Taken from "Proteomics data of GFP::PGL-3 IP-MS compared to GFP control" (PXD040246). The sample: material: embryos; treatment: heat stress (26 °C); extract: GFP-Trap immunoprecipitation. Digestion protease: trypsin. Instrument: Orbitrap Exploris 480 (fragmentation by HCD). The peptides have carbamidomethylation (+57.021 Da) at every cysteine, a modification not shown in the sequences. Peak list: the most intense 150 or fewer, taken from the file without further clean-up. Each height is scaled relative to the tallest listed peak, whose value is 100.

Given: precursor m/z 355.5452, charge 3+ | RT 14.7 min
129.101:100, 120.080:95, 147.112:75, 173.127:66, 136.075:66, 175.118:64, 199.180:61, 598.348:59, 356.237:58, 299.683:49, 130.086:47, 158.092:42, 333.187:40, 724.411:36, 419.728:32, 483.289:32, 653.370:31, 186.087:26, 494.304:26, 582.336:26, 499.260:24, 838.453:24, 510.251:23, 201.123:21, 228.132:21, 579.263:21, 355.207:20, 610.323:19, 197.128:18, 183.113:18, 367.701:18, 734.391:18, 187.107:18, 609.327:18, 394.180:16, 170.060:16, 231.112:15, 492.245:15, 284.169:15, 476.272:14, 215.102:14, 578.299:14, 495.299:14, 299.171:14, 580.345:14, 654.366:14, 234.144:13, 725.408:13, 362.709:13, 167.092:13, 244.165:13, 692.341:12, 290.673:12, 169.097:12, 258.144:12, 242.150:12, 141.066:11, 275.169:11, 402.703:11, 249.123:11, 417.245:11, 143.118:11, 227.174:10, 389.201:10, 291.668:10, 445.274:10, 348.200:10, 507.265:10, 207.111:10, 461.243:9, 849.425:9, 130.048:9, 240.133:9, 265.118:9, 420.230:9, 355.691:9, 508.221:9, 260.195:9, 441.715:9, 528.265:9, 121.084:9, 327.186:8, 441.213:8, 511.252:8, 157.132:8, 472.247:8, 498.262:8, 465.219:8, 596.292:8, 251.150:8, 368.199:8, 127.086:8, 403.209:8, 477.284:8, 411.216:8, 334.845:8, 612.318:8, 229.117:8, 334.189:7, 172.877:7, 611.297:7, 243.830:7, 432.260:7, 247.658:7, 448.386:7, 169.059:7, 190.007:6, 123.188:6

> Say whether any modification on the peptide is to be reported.
No reportable modification.

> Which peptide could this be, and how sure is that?
IINAAHNAIK
Reliability: almost certain

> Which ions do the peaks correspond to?
mz,ion
129.101,y(1)-H2O
147.112,y(1)
199.180,a(2)
130.086,y(1)-NH3
724.411,y(7)
419.728,y(8)^2+
483.289,b(5)
653.370,y(6)
582.336,y(5)
838.453,y(8)
367.701,b(7)^2+
734.391,b(7)
394.180,NAAH internal
476.272,y(9)^2+
299.171,INA internal
725.408,y(7) isotope
362.709,y(7)^2+
227.174,b(2)
291.668,y(5)^2+
445.274,y(4)
420.230,y(8)^2+ isotope
260.195,y(2)
327.186,y(6)^2+
368.199,b(7)^2+ isotope
411.216,y(8)-NH3^2+

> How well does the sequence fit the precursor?
Error in ppm: -0.1 (calculated m/z 355.5452).